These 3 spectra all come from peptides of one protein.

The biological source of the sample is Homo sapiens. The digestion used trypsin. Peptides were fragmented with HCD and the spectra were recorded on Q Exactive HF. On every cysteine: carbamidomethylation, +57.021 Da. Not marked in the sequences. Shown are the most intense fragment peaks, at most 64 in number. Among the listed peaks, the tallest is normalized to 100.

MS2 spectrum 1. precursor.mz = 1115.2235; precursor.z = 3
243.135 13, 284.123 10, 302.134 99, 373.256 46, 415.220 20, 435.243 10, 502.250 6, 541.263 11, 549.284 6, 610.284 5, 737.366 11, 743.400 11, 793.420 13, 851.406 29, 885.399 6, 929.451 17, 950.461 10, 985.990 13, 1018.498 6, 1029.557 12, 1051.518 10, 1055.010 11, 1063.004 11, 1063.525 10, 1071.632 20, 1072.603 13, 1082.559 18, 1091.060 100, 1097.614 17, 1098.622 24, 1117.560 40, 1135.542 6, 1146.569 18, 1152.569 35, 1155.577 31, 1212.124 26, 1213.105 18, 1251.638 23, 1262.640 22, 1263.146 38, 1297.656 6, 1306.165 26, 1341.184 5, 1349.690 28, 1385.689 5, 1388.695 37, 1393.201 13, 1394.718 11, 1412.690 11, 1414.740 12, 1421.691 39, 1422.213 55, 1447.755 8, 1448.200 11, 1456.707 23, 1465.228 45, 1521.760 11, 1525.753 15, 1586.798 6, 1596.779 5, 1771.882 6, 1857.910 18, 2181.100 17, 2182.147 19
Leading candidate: TAELSGSSSTLEPIISSSAHHVTTVNSTNCKK
ID confidence: 0.99
Fragment assignments:
243.135 13 <int(EL)>, 284.123 10 <b3-H2O+>, 302.134 99 <b3+>, 373.256 46 <unassigned>, 415.220 20 <b4+>, 435.243 10 <y3+>, 502.250 6 <b5+>, 541.263 11 <b6-H2O+>, 549.284 6 <y4+>, 610.284 5 <unassigned>, 737.366 11 <y6+>, 743.400 11 <unassigned>, 793.420 13 <unassigned>, 851.406 29 <y7+>, 885.399 6 <unassigned>, 929.451 17 <y17++>, 950.461 10 <y8+>, 985.990 13 <y18++>, 1018.498 6 <unassigned>, 1029.557 12 <unassigned>, 1051.518 10 <y9+>, 1055.010 11 <unassigned>, 1063.004 11 <unassigned>, 1063.525 10 <unassigned>, 1071.632 20 <unassigned>, 1072.603 13 <unassigned>, 1082.559 18 <y20-NH3++>, 1091.060 100 <y20++>, 1097.614 17 <unassigned>, 1098.622 24 <unassigned>, 1117.560 40 <unassigned>, 1135.542 6 <y10-NH3+>, 1146.569 18 <y21-H2O++>, 1152.569 35 <y10+>, 1155.577 31 <y21++>, 1212.124 26 <y22++>, 1213.105 18 <unassigned>, 1251.638 23 <y11+>, 1262.640 22 <y23++>, 1263.146 38 <y23++ M+1>, 1297.656 6 <y24-NH3++>, 1306.165 26 <y24++>, 1341.184 5 <y25-NH3++>, 1349.690 28 <y25++>, 1385.689 5 <unassigned>, 1388.695 37 <y12+>, 1393.201 13 <y26++>, 1394.718 11 <unassigned>, 1412.690 11 <y27-H2O++>, 1414.740 12 <unassigned>, 1421.691 39 <y27++>, 1422.213 55 <unassigned>, 1447.755 8 <unassigned>, 1448.200 11 <unassigned>, 1456.707 23 <y28-NH3++>, 1465.228 45 <y28++>, 1521.760 11 <y29++>, 1525.753 15 <y13+>, 1586.798 6 <unassigned>, 1596.779 5 <y14+>, 1771.882 6 <unassigned>, 1857.910 18 <y17+>, 2181.100 17 <y20+>, 2182.147 19 <unassigned>

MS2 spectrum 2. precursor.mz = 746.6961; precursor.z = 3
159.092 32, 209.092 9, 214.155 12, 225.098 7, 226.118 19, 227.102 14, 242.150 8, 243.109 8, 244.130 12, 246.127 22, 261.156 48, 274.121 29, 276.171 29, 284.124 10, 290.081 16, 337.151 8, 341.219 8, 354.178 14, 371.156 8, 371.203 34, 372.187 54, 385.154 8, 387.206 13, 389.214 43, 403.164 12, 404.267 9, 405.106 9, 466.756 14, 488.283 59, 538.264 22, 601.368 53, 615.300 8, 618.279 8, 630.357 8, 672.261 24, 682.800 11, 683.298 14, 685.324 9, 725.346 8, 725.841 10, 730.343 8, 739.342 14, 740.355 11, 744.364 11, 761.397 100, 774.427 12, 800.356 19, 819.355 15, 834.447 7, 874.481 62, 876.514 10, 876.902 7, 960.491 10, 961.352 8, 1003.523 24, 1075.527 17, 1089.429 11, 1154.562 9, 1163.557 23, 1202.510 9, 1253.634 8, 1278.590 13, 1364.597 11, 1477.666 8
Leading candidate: FKKPEGSWDCELCLVQNK
ID confidence: 0.99
Fragment assignments:
159.092 32 <immonium W>, 209.092 9 <int(PE-H2O)>, 214.155 12 <unassigned>, 225.098 7 <unassigned>, 226.118 19 <unassigned>, 227.102 14 <int(PE)>, 242.150 8 <unassigned>, 243.109 8 <int(QN)>, 244.130 12 <y2-NH3+>, 246.127 22 <int(LC-CO)>, 261.156 48 <y2+>, 274.121 29 <int(LC)>, 276.171 29 <b2+>, 284.124 10 <int(PEG)>, 290.081 16 <int(CE)>, 337.151 8 <unassigned>, 341.219 8 <int(LVQ)>, 354.178 14 <unassigned>, 371.156 8 <int(PEGS)>, 371.203 34 <y3-H2O+>, 372.187 54 <y3-NH3+>, 385.154 8 <int(CEL-H2O)>, 387.206 13 <int(LCL)>, 389.214 43 <y3+>, 403.164 12 <int(CEL)>, 404.267 9 <b3+>, 405.106 9 <int(DCE)>, 466.756 14 <unassigned>, 488.283 59 <y4+>, 538.264 22 <b9++>, 601.368 53 <y5+>, 615.300 8 <unassigned>, 618.279 8 <b10++>, 630.357 8 <b5+>, 672.261 24 <int(PEGSWD)>, 682.800 11 <b11++>, 683.298 14 <b11++ M+1>, 685.324 9 <unassigned>, 725.346 8 <unassigned>, 725.841 10 <unassigned>, 730.343 8 <b12-H2O++>, 739.342 14 <b12++>, 740.355 11 <unassigned>, 744.364 11 <y6-NH3+>, 761.397 100 <y6+>, 774.427 12 <unassigned>, 800.356 19 <unassigned>, 819.355 15 <b13++>, 834.447 7 <unassigned>, 874.481 62 <y7+>, 876.514 10 <unassigned>, 876.902 7 <unassigned>, 960.491 10 <b8+>, 961.352 8 <unassigned>, 1003.523 24 <y8+>, 1075.527 17 <b9+>, 1089.429 11 <unassigned>, 1154.562 9 <unassigned>, 1163.557 23 <y9+>, 1202.510 9 <unassigned>, 1253.634 8 <unassigned>, 1278.590 13 <y10+>, 1364.597 11 <b11+>, 1477.666 8 <b12+>

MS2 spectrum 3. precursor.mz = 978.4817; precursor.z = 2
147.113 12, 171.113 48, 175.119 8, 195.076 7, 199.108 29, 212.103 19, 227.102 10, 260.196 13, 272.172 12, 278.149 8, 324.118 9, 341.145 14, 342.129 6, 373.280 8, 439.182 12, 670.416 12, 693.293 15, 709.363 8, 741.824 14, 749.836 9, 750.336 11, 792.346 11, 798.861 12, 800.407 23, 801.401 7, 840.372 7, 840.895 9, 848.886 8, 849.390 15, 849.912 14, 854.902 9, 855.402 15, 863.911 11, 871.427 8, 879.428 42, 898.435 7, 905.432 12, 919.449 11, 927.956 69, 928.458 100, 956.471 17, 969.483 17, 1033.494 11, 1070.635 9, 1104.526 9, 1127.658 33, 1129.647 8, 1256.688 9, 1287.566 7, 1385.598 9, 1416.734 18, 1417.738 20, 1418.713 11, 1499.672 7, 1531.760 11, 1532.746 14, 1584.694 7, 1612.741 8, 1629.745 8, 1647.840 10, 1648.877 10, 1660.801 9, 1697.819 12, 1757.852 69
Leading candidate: TPPEDCEGPFRPAEILK
ID confidence: 0.99
Fragment assignments:
147.113 12 <y1+>, 171.113 48 <a2+>, 175.119 8 <unassigned>, 195.076 7 <unassigned>, 199.108 29 <b2+>, 212.103 19 <unassigned>, 227.102 10 <int(PE)>, 260.196 13 <y2+>, 272.172 12 <unassigned>, 278.149 8 <b3-H2O+>, 324.118 9 <int(PED-H2O)>, 341.145 14 <unassigned>, 342.129 6 <int(PED)>, 373.280 8 <y3+>, 439.182 12 <int(PPED)>, 670.416 12 <y6+>, 693.293 15 <unassigned>, 709.363 8 <unassigned>, 741.824 14 <unassigned>, 749.836 9 <unassigned>, 750.336 11 <unassigned>, 792.346 11 <b14++>, 798.861 12 <unassigned>, 800.407 23 <unassigned>, 801.401 7 <unassigned>, 840.372 7 <b15-NH3++>, 840.895 9 <unassigned>, 848.886 8 <b15++>, 849.390 15 <b15++ M+1>, 849.912 14 <unassigned>, 854.902 9 <unassigned>, 855.402 15 <unassigned>, 863.911 11 <unassigned>, 871.427 8 <unassigned>, 879.428 42 <y15++>, 898.435 7 <unassigned>, 905.432 12 <b16++>, 919.449 11 <y16-NH3++>, 927.956 69 <y16++>, 928.458 100 <y16++ M+1>, 956.471 17 <unassigned>, 969.483 17 <p-H2O++>, 1033.494 11 <unassigned>, 1070.635 9 <y9+>, 1104.526 9 <unassigned>, 1127.658 33 <y10+>, 1129.647 8 <unassigned>, 1256.688 9 <y11+>, 1287.566 7 <unassigned>, 1385.598 9 <unassigned>, 1416.734 18 <y12+>, 1417.738 20 <y12+ M+1>, 1418.713 11 <unassigned>, 1499.672 7 <unassigned>, 1531.760 11 <y13+>, 1532.746 14 <unassigned>, 1584.694 7 <unassigned>, 1612.741 8 <unassigned>, 1629.745 8 <unassigned>, 1647.840 10 <unassigned>, 1648.877 10 <unassigned>, 1660.801 9 <y14+>, 1697.819 12 <unassigned>, 1757.852 69 <y15+>

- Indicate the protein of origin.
  Nuclear pore complex protein Nup153 (NUP153, P49790).

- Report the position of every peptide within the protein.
  TAELSGSSSTLEPIISSSAHHVTTVNSTNCKK (556-587), TPPEDCEGPFRPAEILK (588-604), FKKPEGSWDCELCLVQNK (848-865).

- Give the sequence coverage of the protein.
  The protein has 1475 residues and they cover 67 of them (5%).